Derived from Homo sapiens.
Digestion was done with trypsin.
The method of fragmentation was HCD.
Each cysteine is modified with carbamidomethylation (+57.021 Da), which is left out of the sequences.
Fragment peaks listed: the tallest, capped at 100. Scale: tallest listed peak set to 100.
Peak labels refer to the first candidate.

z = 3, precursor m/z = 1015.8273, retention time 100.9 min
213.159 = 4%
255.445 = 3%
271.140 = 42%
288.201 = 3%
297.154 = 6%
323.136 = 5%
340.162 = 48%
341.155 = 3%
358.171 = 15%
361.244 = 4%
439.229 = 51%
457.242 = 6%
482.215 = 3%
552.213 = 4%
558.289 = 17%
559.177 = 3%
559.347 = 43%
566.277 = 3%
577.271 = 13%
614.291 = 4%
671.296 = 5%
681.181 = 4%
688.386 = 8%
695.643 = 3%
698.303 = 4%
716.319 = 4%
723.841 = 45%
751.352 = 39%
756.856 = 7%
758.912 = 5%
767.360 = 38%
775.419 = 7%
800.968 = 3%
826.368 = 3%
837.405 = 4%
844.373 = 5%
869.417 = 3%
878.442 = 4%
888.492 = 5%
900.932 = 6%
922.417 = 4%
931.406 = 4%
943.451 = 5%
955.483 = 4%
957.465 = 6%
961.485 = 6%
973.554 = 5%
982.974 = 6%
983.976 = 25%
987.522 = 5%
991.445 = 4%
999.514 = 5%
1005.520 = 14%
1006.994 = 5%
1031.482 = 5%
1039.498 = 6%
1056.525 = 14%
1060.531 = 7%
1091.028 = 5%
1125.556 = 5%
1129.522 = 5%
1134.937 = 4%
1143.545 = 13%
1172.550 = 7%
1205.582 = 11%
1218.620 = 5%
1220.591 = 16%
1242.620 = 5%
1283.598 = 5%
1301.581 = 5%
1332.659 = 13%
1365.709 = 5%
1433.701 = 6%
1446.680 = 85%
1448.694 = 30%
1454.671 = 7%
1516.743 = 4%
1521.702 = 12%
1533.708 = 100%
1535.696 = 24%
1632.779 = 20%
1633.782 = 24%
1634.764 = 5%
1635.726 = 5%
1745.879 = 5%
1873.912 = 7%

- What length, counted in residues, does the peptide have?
  Peptide length = 29 residues.

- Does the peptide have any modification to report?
  Yes. Mods: carbamylation on the N-terminus.

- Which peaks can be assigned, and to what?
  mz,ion
361.244,y3 +TLK
559.347,y5 +PT
688.386,y6 +E
775.419,y7 +S
888.492,y8 +L
1060.531,y10 +GD
1220.591,y11 +C
1446.680,y13 +PE
723.841,y13²⁺
1533.708,y14 +S
767.360,y14²⁺
1632.779,y15 +V
1745.879,y16 +L
1873.912,y18 +GA
271.140,b2 +(carb)-QV
358.171,b3 +S
457.242,b4 +V
558.289,b5 +T
844.373,b8 +NDG
931.406,b9 +S
1172.550,b11 +QL
340.162,b3-H2O
439.229,b4-H2O
826.368,b8-H2O
1283.598,b13-NH3
213.159,internal LV
559.177,internal PECGD
1633.782,y15 iso1

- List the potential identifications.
  * (carb)-QVSVTNDGSQLGALVSPECGDLSEPTTLK, confident, 99%

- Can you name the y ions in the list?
  y3, y5, y6, y7, y8, y10, y11, y13, y14, y15, y16 and y18.

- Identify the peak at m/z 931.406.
  The peak at m/z 931.406 comes from b9, that is, the first 9 residues (QVSVTNDGS), charge 1+.

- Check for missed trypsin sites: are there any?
  No, none.